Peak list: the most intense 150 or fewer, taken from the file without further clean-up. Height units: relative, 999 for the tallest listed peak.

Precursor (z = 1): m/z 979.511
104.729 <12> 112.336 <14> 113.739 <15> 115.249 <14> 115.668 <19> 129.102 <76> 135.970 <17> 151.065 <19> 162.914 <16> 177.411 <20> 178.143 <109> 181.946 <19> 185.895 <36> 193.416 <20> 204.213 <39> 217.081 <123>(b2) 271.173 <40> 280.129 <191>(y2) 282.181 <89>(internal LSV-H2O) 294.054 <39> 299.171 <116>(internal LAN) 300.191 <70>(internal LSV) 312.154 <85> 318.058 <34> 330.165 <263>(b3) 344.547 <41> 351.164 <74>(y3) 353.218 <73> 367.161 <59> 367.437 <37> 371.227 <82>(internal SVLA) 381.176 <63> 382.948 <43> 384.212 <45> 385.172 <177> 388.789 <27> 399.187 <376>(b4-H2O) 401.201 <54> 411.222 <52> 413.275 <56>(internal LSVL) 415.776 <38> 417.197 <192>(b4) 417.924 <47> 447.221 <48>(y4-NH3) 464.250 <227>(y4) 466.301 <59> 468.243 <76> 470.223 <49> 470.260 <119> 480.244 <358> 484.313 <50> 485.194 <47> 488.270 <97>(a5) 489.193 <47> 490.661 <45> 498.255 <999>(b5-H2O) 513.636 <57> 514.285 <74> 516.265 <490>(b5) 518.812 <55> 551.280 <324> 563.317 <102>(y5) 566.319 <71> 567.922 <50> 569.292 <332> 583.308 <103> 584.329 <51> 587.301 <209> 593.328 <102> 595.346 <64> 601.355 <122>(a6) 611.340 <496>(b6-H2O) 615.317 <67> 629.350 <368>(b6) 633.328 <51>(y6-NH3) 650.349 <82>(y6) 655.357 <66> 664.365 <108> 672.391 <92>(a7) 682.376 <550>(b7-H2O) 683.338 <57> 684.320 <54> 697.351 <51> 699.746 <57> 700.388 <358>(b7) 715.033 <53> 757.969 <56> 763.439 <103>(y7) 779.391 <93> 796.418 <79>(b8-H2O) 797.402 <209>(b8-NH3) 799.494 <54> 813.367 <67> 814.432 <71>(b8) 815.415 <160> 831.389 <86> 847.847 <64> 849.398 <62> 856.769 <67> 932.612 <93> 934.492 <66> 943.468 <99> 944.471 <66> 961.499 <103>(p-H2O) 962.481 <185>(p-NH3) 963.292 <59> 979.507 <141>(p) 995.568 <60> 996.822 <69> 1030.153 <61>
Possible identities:
- SELSVLANF (prob. 99%)
Modifications: none
Calculated mass: 978.5022 Da
Share of listed intensity explained: 54%
Bond coverage: 7 of 8
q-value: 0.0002
Source protein: T-lymphocyte activation antigen CD86 (CD86, P42081)
Stretches of unproven order: S1-E2

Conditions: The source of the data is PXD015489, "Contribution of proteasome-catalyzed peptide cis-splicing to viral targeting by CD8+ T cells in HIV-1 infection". Sampled organism(s): Homo sapiens. Sample details: strain: C8166; material: T cell line cells; treatment: uninfected; extract: HLA class I-bound peptides (W6/32 immunoprecipitation). Was there a digestion step? No, the peptides were measured without protease treatment. These spectra were measured on Orbitrap Fusion Lumos.